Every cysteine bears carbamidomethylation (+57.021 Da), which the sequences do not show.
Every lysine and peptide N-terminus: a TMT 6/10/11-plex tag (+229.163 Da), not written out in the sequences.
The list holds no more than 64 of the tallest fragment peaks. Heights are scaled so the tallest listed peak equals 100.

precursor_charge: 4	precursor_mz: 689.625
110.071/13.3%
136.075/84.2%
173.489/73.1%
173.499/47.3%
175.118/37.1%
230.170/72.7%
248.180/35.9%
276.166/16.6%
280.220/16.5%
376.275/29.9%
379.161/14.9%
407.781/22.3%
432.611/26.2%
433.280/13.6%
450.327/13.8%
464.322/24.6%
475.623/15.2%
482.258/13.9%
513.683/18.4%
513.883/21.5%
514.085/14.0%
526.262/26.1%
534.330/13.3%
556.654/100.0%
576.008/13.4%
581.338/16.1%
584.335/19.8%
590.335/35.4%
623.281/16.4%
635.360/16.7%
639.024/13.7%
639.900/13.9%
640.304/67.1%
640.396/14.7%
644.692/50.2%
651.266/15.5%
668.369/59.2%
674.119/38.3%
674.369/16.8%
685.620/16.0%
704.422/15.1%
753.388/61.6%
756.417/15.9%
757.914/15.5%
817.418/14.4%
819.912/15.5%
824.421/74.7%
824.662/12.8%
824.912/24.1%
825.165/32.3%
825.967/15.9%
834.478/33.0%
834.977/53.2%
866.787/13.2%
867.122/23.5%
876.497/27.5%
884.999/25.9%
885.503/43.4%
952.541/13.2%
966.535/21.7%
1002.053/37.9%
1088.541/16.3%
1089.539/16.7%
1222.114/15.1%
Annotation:
ion	m/z
b10^3+	556.654
imm Y	136.075
y7	824.421
intact tag	230.170
y5	640.304
y6	753.388
b13^3+	668.369
b10^2+ isotope	834.977
b12^3+	644.692
b11^2+ isotope	885.503
b13^2+	1002.053
y1	175.118
b11^3+	590.335
b10^2+	834.478
b7^3+	432.611
y4	526.262
b11^2+	884.999
b4^2+	464.322
b3^2+	407.781
b12^2+	966.535
y9 isotope	1089.539
y2	276.166
y5-17	623.281
y9	1088.541
b10-17^2+	825.967
b8^3+	475.623
b8-17^2+	704.422
b7-17^2+ isotope	640.396
b7-17^2+	639.900
Possible sequences:
#1 KLNIPRDEQDTYAINSYTR | almost certain
Modifications: only the fixed ones; Elemental formula: C115[13C]8H197N31[15N]2O38; Explained intensity: 60%; Cleavages seen: 12 of 18; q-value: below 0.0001; Protein's organism: Sus scrofa; Residues whose order the peaks leave open: K1-N3, P5-D7, Q9-D10, S16-Y17

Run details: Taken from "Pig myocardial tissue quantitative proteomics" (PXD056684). The sample derives from Sus scrofa domesticus. Conditions of this sample: strain: Large White; material: myocardial tissue. Protease for the digest: trypsin. MS/MS on Orbitrap Fusion, fragmentation by HCD.